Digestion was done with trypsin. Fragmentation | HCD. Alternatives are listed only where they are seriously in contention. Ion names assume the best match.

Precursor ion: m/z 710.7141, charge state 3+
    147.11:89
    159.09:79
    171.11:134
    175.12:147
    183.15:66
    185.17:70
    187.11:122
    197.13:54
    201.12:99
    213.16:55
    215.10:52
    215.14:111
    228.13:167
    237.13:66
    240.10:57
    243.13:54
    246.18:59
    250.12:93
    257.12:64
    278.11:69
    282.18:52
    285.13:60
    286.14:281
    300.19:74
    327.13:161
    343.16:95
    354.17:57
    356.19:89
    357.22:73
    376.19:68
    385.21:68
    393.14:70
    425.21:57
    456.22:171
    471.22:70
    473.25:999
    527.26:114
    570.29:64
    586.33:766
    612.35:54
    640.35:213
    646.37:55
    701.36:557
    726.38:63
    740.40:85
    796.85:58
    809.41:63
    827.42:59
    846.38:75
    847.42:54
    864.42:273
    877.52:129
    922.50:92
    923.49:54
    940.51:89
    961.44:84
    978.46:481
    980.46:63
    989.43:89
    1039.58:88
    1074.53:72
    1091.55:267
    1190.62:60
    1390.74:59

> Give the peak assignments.
473.25  y4
586.33  y5
701.36  y6
978.46  y8
286.14  b3
864.42  y7
1091.55  y9
456.22  y4-NH3
228.13  internal VQ
175.12  y1
171.11  b2
187.11  internal VS
201.12  internal SL
343.16  internal DVQ
250.12  internal NY-CO
922.50  b9-H2O
356.19  internal VQQ
940.51  b9
1039.58  b10
740.40  b7
961.44  y8-NH3
300.19  internal VSL
357.22  a4
1074.53  y9-NH3
185.17  internal LV-CO
471.22  internal DVQQ
393.14  internal NYD
278.11  internal NY
376.19  y3
385.21  b4
237.13  y4^2+
1190.62  y10
1390.74  y12
827.42  b8
213.16  internal LV
923.49  b9-NH3
282.18  internal VSL-H2O
215.10  internal DV

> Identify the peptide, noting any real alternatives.
1. GIDVQQVSLVINYDLPSNR 0.99